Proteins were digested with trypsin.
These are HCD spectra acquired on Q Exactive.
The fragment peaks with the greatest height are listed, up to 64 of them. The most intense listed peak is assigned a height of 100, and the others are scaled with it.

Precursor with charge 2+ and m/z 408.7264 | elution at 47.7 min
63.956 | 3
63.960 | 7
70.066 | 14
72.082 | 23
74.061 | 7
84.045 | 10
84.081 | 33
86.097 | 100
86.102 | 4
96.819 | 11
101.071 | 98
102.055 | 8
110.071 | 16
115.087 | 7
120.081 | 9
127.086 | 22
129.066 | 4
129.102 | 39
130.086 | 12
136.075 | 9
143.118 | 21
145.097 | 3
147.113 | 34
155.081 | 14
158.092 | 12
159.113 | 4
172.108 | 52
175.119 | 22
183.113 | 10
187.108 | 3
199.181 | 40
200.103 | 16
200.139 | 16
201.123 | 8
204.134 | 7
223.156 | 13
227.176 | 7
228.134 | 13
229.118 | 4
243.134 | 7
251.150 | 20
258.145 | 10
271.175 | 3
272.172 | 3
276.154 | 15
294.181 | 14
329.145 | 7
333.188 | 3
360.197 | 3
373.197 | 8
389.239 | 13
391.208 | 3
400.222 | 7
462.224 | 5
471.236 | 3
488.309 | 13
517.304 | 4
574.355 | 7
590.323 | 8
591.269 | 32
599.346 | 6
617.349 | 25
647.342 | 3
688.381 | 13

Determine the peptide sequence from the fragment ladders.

The neutral mass of the precursor (m/z 408.7264, 2+) is 815.438 Da.

The y ladder begins at 19.018 (water plus a proton) and is read from the C-terminus:
y1 147.113: +128.095 = K
y2 276.154: +129.041 = E
y3 389.239: +113.085 = L/I
y4 488.309: +99.070 = V
y5 617.349: +129.040 = E
y6 688.381: +71.032 = A
From the last y ion to the intact peptide (MH+): 128.06 = A with the terminal +57.02

From a start of one proton (1.007), the b ions read from the N-terminal end:
b1 129.066: +128.059 = A with the terminal +57.02
b2 200.103: +71.037 = A
b3 329.145: +129.042 = E

The peptide comes out as [Carbamidomethyl]-AAEVLEK, calculated mass 815.439 Da. Note that the steps do not separate L from I.

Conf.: 0.85
Explained peaks: 72.082 = V immonium | 84.045 = E-H2O immonium | 84.081 = K-NH3 immonium | 86.097 = L/I immonium | 101.071 = a1 | 102.055 = E immonium | 129.066 = b1 | 129.102 = y1-H2O | 130.086 = y1-NH3 | 147.113 = y1 | 172.108 = a2 | 200.103 = b2 | 201.123 = int(EV-CO) | 229.118 = int(EV) | 243.134 = int(LE) | 258.145 = y2-H2O | 276.154 = y2 | 329.145 = b3 | 389.239 = y3 | 488.309 = y4 | 617.349 = y5 | 688.381 = y6